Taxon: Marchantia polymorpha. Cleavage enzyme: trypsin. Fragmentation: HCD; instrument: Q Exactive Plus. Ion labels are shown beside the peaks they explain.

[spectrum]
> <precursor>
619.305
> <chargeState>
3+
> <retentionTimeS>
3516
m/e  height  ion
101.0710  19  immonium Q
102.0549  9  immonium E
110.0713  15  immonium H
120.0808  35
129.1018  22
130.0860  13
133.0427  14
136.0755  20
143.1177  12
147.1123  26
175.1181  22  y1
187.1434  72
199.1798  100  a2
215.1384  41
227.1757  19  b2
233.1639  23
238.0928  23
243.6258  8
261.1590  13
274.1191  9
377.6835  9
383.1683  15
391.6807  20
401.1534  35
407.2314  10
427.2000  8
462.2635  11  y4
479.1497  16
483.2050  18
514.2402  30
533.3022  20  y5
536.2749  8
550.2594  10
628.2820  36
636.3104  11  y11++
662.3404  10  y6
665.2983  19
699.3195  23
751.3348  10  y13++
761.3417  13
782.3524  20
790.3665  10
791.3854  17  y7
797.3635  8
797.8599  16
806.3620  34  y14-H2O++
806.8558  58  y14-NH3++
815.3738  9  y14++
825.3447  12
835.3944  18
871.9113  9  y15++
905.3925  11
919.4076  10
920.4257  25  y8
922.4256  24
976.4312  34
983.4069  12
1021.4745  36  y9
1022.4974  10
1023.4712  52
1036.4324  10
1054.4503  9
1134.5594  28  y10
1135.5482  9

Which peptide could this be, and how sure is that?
{"LIQDN[Deamidated]HLTEEEASSLR": 0.95}

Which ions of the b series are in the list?
b2.

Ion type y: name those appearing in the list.
y1, y4, y5, y6, y7, y8, y9, y10, y11, y13, y14 and y15.

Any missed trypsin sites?
No, none.

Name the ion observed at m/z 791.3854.
The peak at m/z 791.3854 comes from y7, that is, the last 7 residues (EEASSLR), charge 1+.